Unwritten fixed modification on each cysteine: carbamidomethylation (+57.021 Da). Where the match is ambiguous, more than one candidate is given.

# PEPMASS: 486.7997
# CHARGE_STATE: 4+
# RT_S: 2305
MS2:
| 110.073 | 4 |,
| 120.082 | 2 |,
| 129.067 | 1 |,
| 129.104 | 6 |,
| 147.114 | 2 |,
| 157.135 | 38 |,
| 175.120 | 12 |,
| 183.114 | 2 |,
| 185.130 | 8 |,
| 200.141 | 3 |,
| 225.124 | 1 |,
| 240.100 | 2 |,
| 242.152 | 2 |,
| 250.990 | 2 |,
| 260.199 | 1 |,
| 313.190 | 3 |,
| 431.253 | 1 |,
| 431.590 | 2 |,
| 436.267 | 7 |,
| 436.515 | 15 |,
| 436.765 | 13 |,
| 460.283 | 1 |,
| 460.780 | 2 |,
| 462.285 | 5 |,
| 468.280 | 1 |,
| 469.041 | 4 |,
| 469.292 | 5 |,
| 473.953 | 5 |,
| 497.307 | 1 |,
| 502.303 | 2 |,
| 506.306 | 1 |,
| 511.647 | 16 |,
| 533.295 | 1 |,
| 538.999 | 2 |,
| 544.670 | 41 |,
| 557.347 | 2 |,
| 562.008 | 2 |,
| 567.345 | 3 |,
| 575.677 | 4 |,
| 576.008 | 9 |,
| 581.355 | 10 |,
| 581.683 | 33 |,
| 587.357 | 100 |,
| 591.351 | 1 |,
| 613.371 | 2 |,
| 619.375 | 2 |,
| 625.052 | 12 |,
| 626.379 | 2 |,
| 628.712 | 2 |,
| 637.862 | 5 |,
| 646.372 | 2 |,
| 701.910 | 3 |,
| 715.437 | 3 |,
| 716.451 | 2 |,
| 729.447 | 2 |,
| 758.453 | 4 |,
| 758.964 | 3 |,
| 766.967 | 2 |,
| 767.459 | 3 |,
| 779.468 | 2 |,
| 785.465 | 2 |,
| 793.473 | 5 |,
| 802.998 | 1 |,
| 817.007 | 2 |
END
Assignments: y1 +R = 175.12 | y5 = 567.35 | y7 +IS = 767.46 | y8 2+ +R = 462.29 | y11 2+ +PRD = 646.37 | y11 3+ = 431.25 | y12 3+ +K = 473.95 | y13 2+ +L = 766.97 | y13 3+ = 511.65 | y14 3+ +V = 544.67 | y15 3+ +Q = 587.36 | y16 3+ +L = 625.05 | y16 4+ = 469.04 | b2 +AL = 185.13 | b3 +Q = 313.19 | b15 2+ = 817.01 | y11-NH3 2+ = 637.86 | y12-NH3 2+ = 701.91 | y13-NH3 2+ = 758.45 | a2 = 157.14 | int(LQ) = 242.15 | imm. H = 110.07 | y11 3+ 13C = 431.59 | y16 4+ 13C = 469.29
Rank 1: ALQVLKPRDRISAIAHR [confident]
Modifications: none; Calculated monoisotopic mass: 1943.1541 Da; Intensity explained: 64%; Cleavages seen: 11 of 16; Measured neutral mass: 1943.170 Da; Residues whose order the peaks leave open: P7-D9, I11-S12, A13-A15

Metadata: The material is from Homo sapiens. The sample was digested using trypsin. The fragments were produced by HCD.